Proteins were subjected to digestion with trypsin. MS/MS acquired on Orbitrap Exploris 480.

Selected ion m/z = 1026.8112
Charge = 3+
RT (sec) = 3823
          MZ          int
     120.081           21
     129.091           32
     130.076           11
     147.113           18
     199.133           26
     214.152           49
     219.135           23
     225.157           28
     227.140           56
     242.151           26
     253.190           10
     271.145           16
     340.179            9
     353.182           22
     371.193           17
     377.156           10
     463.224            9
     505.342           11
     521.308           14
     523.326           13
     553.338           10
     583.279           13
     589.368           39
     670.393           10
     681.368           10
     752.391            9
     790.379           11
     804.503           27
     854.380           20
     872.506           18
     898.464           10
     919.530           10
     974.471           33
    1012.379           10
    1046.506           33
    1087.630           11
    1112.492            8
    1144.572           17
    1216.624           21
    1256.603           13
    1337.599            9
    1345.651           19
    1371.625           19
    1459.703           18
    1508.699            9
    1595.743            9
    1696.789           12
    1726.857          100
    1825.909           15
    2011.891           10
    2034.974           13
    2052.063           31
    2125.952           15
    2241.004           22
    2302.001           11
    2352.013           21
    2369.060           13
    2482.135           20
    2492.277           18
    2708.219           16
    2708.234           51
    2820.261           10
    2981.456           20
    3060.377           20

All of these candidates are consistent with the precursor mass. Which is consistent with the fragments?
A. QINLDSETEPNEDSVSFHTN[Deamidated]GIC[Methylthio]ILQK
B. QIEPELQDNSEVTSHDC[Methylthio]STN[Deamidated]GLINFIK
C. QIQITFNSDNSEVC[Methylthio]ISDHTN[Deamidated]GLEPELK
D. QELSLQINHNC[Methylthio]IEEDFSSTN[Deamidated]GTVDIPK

B (QIEPELQDNSEVTSHDC[Methylthio]STN[Deamidated]GLINFIK).

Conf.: high
What each peak is: 120.081: imm. F, 147.113: y1, 214.152: a2, 242.151: b2, 353.182: b3-H2O, 371.193: b3, 521.308: y4, 583.279: internal PELQD, 804.503: y7, 854.380: b15^2+, 919.530: y8, 1112.492: y20-NH3^2+, 1256.603: y11, 1371.625: y12, 1508.699: y13, 1595.743: y14, 1696.789: y15, 2011.891: y18, 2125.952: y19, 2241.004: y20, 2352.013: y21-NH3, 2369.060: y21, 2482.135: y22, 2708.219: y24, 2820.261: y25-NH3